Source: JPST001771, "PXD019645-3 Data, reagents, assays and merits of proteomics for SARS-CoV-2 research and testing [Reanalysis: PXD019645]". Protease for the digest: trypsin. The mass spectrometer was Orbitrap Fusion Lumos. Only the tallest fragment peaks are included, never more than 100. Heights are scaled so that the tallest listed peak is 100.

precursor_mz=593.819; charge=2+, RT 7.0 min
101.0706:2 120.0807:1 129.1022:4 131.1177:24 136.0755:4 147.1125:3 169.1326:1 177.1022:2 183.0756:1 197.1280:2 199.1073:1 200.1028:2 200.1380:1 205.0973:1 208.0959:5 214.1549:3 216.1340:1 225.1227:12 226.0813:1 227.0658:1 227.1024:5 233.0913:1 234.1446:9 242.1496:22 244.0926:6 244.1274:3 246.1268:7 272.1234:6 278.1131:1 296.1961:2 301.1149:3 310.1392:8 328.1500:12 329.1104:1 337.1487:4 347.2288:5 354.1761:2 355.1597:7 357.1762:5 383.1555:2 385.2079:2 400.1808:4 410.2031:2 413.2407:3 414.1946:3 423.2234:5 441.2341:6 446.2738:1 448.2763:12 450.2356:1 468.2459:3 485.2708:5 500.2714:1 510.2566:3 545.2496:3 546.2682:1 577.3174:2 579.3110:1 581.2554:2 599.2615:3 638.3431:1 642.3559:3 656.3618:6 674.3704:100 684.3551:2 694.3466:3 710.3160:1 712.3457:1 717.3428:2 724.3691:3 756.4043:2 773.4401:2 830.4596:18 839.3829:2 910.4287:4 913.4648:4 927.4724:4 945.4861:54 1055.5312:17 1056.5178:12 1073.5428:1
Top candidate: LQDGVPETISK
Probability correct: 99%
Molecular formula: C51H87N13O19
Calculated monoisotopic mass: 1185.6241 Da
Bonds covered: 10 of 10
Assignments:
101.07 → Imm-Q
129.10 → y1-H2O
147.11 → y1
169.13 → VP-CO internal
197.13 → VP internal
199.11 → PE-CO internal
214.15 → a2
216.13 → y2-H2O
225.12 → b2-NH3
227.10 → PE internal
234.14 → y2
242.15 → b2
244.09 → QD internal
272.12 → DGV internal
301.11 → QDG internal
310.14 → PET-H2O internal
328.15 → PET internal
347.23 → y3
357.18 → b3
400.18 → QDGV internal
414.19 → b4
441.23 → PETI internal
448.28 → y4
577.32 → y5
656.36 → y6-H2O
674.37 → y6
773.44 → y7
830.46 → y8
927.47 → y9-H2O
945.49 → y9
1055.53 → y10-H2O
1056.52 → y10-NH3
1073.54 → y10